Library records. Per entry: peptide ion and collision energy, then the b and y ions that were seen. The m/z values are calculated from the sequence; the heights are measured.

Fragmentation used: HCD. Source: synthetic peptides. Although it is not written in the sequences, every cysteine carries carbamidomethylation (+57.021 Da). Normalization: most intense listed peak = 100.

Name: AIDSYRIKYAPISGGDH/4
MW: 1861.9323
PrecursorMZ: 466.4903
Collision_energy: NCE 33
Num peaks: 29
156.077 66 y1+
185.128 19 b2+
193.077 1 y4++
236.593 5 y5++
271.104 14 y2+
300.155 3 b3+
328.125 11 y3+
341.661 22 y7++
377.180 1 y8++
385.147 33 y4+
426.900 1 b11+++
472.179 100 y5+
474.269 1 b8++
521.935 1 y14+++
555.801 5 b9++
560.278 6 y15+++
585.263 13 y6+
591.319 14 b10++
639.846 2 b11++
682.315 21 y7+
706.352 1 b6+
738.883 1 y13++
753.353 3 y8+
782.399 1 y14++
819.436 2 b7+
839.913 1 y15++
947.531 2 b8+
1110.594 3 b9+
1181.631 2 b10+

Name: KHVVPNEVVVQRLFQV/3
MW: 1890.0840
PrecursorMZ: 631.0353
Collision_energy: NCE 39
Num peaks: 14
118.086 63 y1+
246.145 15 y2+
266.161 36 b2+
365.230 54 b3+
402.722 54 b7++
452.256 16 b8++
464.298 84 b4+
662.398 17 y5+
675.394 28 b6+
790.457 66 y6+
804.436 70 b7+
889.525 100 y7+
903.505 33 b8+
988.594 99 y8+

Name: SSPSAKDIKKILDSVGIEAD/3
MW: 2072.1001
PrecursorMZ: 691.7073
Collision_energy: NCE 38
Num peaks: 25
134.045 100 y1+
175.071 23 b2+
205.082 72 y2+
272.124 4 b3+
334.124 6 y3+
359.156 10 b4+
430.193 4 b5+
521.798 1 b10++
558.288 2 b6+
578.340 3 b11++
634.882 5 b12++
673.315 14 b7+
692.396 7 b13++
735.912 6 b14++
758.417 3 y14++
785.446 6 b15++
786.399 10 b8+
813.957 40 b16++
870.499 10 b17++
914.494 4 b9+
935.020 4 b18++
1042.589 3 b10+
1155.673 5 b11+
1268.757 5 b12+
1470.816 2 b14+

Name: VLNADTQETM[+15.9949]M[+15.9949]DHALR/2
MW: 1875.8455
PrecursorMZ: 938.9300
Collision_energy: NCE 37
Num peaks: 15
175.119 35 y1+
213.160 42 b2+
288.203 18 y2+
327.203 42 b3+
359.240 23 y3+
398.240 12 b4+
496.299 100 y4+
513.267 7 b5+
611.326 18 y5+
614.314 4 b6+
682.800 6 y11++
758.361 10 y6+
905.397 4 y7+
1006.444 9 y8+
1479.620 3 y12+

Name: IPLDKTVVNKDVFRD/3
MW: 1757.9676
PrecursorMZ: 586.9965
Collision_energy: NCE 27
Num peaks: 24
134.045 8 y1+
211.144 18 b2+
290.146 2 y2+
324.228 2 b3+
390.206 7 y6++
433.771 2 b8++
437.214 8 y3+
439.255 3 b4+
447.227 8 y7++
496.762 6 y8++
536.283 14 y4+
554.840 7 b10++
596.820 5 y10++
612.353 7 b11++
651.310 32 y5+
660.867 12 y11++
718.381 31 y12++
767.466 3 b7+
774.923 74 y13++
779.405 7 y6+
823.449 100 y14++
866.535 3 b8+
893.448 8 y7+
992.516 4 y8+

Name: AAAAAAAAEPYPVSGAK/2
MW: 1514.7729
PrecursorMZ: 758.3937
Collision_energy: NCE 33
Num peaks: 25
143.081 25 b2+
147.113 4 y1+
214.119 78 b3+
218.150 1 y2+
275.171 6 y3+
285.156 81 b4+
356.193 81 b5+
362.203 28 y4+
409.724 1 y8++
427.230 66 b6+
461.272 2 y5+
498.267 31 b7+
545.282 1 y11++
558.325 89 y6+
569.304 8 b8+
687.357 1 y15++
698.347 2 b9+
721.388 9 y7+
818.441 100 y8+
947.483 21 y9+
1018.520 40 y10+
1089.557 37 y11+
1160.595 28 y12+
1231.632 14 y13+
1302.669 2 y14+

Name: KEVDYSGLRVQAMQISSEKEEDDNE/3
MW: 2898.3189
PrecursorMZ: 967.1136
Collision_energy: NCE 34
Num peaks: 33
148.060 30 y1+
258.145 94 b2+
262.103 36 y2+
357.213 80 b3+
377.130 6 y3+
472.240 76 b4+
492.157 4 y4+
524.775 22 b9++
635.304 22 b5+
638.338 33 b11++
673.857 41 b12++
722.336 12 b6+
739.377 54 b13++
750.242 6 y6+
803.406 100 b14++
859.948 38 b15++
878.337 36 y7+
903.464 17 b16++
946.980 11 b17++
1004.450 10 y17++
1011.502 31 b18++
1060.992 6 y18++
1075.549 10 b19++
1094.412 12 y9+
1133.019 17 y20++
1140.070 6 b20++
1147.611 13 b10+
1181.444 32 y10+
1214.550 20 y21++
1272.064 8 y22++
1294.528 10 y11+
1346.706 8 b12+
1386.119 7 y24++

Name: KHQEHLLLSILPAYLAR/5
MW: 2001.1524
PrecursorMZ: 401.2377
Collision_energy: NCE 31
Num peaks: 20
175.119 65 y1+
180.124 3 y3++
246.156 65 y2+
261.655 4 y4++
330.664 10 b5++
345.700 69 y6++
359.240 80 y3+
387.206 41 b6++
402.242 81 y7++
443.748 61 b7++
500.290 36 b8++
522.303 100 y4+
543.806 62 b9++
593.341 68 y5+
600.348 26 b10++
656.890 3 b11++
660.321 11 b5+
690.393 56 y6+
773.405 14 b6+
886.489 9 b7+

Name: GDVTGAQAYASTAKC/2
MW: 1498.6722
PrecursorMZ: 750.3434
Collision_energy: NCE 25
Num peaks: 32
173.056 5 b2+
179.048 46 y1+
272.124 54 b3+
307.143 53 y2+
373.172 89 b4+
378.181 33 y3+
430.193 18 b5+
479.228 36 y4+
500.232 6 y9++
501.230 51 b6+
535.750 4 y10++
564.261 4 y11++
566.260 74 y5+
614.785 75 y12++
629.289 28 b7+
637.297 75 y6+
661.323 3 b14++
664.319 25 y13++
700.326 38 b8+
800.361 84 y7+
863.389 20 b9+
871.398 92 y8+
934.427 17 b10+
999.456 76 y9+
1021.458 7 b11+
1070.494 36 y10+
1122.506 3 b12+
1127.515 100 y11+
1193.543 7 b13+
1228.563 43 y12+
1321.638 4 b14+
1327.631 1 y13+

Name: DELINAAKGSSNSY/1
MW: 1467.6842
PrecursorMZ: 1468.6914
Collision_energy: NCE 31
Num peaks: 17
245.077 42 b2+
358.161 74 b3+
471.245 23 b4+
585.288 9 b5+
656.325 54 b6+
727.362 21 b7+
742.337 100 y7+
813.374 52 y8+
884.411 31 y9+
912.479 29 b9+
998.454 34 y10+
999.511 17 b10+
1086.543 5 b11+
1111.538 6 y11+
1200.585 12 b12+
1224.622 9 y12+
1287.618 6 b13+

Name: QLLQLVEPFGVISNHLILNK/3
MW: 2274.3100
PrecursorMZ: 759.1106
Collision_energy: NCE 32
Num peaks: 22
147.113 16 y1+
242.150 99 b2+
261.156 33 y2+
355.234 67 b3+
374.240 32 y3+
483.293 13 b4+
487.324 17 y4+
526.317 12 y9++
600.408 10 y5+
604.362 12 y11++
726.422 100 y13++
737.467 10 y6+
790.943 18 y14++
824.488 10 b7+
851.510 7 y7+
897.020 19 y16++
938.542 39 y8+
1051.626 38 y9+
1207.716 24 y11+
1354.784 9 y12+
1451.837 40 y13+
1580.880 8 y14+

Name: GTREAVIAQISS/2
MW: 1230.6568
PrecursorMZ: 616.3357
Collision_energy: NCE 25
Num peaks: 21
106.050 2 y1+
159.076 1 b2+
193.082 32 y2+
306.166 16 y3+
315.178 1 b3+
364.208 5 b7++
399.727 25 b8++
434.225 6 y4+
444.220 1 b4+
463.756 76 b9++
505.262 6 y5+
515.257 3 b5+
520.298 31 b10++
563.814 26 b11++
614.326 21 b6+
618.346 3 y6+
717.414 1 y7+
727.410 44 b7+
798.447 27 b8+
926.505 100 b9+
1039.589 25 b10+

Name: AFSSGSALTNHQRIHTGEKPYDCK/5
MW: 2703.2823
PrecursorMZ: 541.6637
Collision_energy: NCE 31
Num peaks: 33
147.113 16 y1+
219.113 42 b2+
306.145 6 b3+
307.143 85 y2+
341.647 12 y5++
405.694 3 y6++
422.170 8 y3+
537.254 12 b11++
544.603 6 y13+++
549.250 8 y9++
585.234 4 y4+
590.290 10 y14+++
628.304 11 y15+++
632.310 3 b18+++
661.987 41 y16+++
674.322 4 y11++
682.286 31 y5+
699.681 34 y17+++
707.359 4 b20+++
723.360 51 y18+++
752.371 35 y19+++
752.372 35 y12++
771.378 100 y20+++
800.389 28 y21+++
810.381 7 y6+
822.399 4 b9+
829.400 4 y22+++
884.931 8 y14++
941.952 6 y15++
992.476 9 y16++
996.445 7 y8+
1097.493 5 y9+
1234.552 5 y10+

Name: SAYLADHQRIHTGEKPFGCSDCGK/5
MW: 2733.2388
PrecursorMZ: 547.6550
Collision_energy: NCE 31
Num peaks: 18
147.113 61 y1+
159.076 87 b2+
204.134 25 y2+
322.140 22 b3+
364.165 76 y3+
602.308 10 b16+++
616.954 20 y16+++
621.288 19 b6+
659.640 23 y17+++
671.282 11 y12++
705.327 50 y18+++
721.806 24 y13++
743.669 46 y19+++
767.348 100 y20+++
783.276 45 y7+
805.043 37 y21+++
930.344 21 y8+
1027.397 45 y9+